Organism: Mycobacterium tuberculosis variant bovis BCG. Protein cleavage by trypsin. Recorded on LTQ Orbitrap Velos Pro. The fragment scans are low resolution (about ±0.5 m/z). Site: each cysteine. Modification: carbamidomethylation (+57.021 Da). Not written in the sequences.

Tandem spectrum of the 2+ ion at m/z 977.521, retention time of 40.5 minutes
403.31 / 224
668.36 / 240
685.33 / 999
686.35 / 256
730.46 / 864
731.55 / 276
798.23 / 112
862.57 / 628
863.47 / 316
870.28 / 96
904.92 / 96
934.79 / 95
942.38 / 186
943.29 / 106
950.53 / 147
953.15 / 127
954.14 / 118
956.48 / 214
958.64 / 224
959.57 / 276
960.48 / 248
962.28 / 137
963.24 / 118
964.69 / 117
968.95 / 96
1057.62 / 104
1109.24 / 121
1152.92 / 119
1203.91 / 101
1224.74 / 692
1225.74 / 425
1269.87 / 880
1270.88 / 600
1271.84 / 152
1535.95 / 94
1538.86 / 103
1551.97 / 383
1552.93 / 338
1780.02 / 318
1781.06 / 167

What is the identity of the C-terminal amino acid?
Arginine, R.

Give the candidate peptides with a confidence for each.
RVCPGDIVVLDVLDLDR
Estimated probability: 0.99

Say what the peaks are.
403.31 -> y3; 668.36 -> b6-NH3; 685.33 -> b6; 686.35 -> b6 M+1; 730.46 -> y6; 731.55 -> y6 M+1; 958.64 -> y8; 1057.62 -> y9; 1224.74 -> b11; 1225.74 -> b11 M+1; 1269.87 -> y11; 1270.88 -> y11 M+1; 1538.86 -> y14; 1551.97 -> b14; 1552.93 -> b14 M+1; 1780.02 -> b16; 1781.06 -> b16 M+1

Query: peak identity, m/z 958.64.
The annotation at m/z 958.64 is y8, which stands for the last 8 residues (LDVLDLDR), charge 1+.

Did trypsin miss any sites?
It contains 1, located after R1.